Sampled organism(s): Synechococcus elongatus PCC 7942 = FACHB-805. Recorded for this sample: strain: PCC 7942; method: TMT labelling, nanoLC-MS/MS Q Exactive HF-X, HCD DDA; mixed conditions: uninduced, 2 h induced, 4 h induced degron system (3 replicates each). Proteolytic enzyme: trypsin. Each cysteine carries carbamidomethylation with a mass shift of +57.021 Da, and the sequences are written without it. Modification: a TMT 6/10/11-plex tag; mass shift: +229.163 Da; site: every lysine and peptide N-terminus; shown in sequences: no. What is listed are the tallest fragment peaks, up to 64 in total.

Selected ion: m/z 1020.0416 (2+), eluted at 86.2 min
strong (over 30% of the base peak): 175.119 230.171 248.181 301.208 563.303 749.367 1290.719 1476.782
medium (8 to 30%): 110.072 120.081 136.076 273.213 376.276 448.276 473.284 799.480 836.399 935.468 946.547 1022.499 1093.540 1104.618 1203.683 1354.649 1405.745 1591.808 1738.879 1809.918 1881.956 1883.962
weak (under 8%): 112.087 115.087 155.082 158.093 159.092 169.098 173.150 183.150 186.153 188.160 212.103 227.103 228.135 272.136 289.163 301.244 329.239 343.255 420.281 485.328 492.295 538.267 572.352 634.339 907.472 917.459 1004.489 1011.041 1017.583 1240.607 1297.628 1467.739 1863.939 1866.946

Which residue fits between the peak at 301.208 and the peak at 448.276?
The residue mass of phenylalanine (F) is 147.068, which matches the gap of 147.068.

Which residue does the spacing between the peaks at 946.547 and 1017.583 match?
The distance between the peaks is 71.036, which fits the residue mass of alanine (A), 71.037.

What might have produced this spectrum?
AFDADSVSAFGGIVALNR
Est. probability: 99%
Close rivals: n/a

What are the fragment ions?
112.087 is imm R-NH3; 120.081 is imm F; 158.093 is y1-NH3; 175.119 is y1; 228.135 is int(LN); 230.171 is cleaved tag; 272.136 is y2-NH3; 273.213 is a1; 289.163 is y2; 301.208 is b1; 420.281 is a2; 448.276 is b2; 473.284 is y4; 563.303 is b3; 572.352 is y5; 634.339 is b4; 749.367 is b5; 799.480 is y8; 836.399 is b6; 907.472 is a7; 917.459 is b7-H2O; 935.468 is b7; 946.547 is y9; 1004.489 is b8-H2O; 1011.041 is precursor-H2O(2+); 1017.583 is y10; 1022.499 is b8; 1093.540 is b9; 1104.618 is y11; 1203.683 is y12; 1240.607 is b10; 1290.719 is y13; 1297.628 is b11; 1354.649 is b12; 1405.745 is y14; 1467.739 is b13; 1476.782 is y15; 1591.808 is y16; 1738.879 is y17

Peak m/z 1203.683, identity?
m/z 1203.683 represents y12, namely the last 12 residues (VSAFGGIVALNR), charge 1+.